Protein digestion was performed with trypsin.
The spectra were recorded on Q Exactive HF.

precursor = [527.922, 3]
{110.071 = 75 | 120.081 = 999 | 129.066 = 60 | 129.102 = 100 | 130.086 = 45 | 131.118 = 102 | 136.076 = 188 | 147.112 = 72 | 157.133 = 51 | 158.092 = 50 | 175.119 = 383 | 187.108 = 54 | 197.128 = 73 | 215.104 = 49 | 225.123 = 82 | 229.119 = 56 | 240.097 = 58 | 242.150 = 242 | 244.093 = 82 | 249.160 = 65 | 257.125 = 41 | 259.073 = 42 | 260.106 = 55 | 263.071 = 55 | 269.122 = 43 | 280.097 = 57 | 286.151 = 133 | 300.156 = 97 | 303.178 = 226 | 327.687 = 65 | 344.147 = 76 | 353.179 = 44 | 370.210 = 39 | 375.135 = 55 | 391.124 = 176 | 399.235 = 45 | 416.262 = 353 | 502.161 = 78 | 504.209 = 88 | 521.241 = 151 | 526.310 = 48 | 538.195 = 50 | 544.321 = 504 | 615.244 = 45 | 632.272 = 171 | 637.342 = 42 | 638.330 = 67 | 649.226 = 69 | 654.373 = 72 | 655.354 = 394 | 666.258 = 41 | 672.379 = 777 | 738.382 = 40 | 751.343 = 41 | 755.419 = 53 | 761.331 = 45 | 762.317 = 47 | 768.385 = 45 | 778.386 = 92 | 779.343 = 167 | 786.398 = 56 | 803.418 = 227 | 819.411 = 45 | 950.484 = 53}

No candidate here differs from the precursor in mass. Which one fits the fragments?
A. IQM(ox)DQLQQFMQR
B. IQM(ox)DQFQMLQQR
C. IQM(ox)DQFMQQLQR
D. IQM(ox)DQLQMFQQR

(C)

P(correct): 0.99
What each peak is:
175.119 y1
303.178 y2
416.262 y3
544.321 y4
672.379 y5
803.418 y6
950.484 y7
242.150 b2
504.209 b4
632.272 b5
779.343 b6
158.092 y1-NH3
286.151 y2-NH3
399.235 y3-NH3
526.310 y4-H2O
655.354 y5-NH3
786.398 y6-NH3
225.123 b2-NH3
615.244 b5-NH3
761.331 b6-H2O
762.317 b6-NH3
751.343 a6
244.093 DQ internal
257.125 QQ internal
260.106 MQ internal
263.071 M(ox)D internal
370.210 QQL internal
538.195 M(ox)DQF internal
120.081 immonium F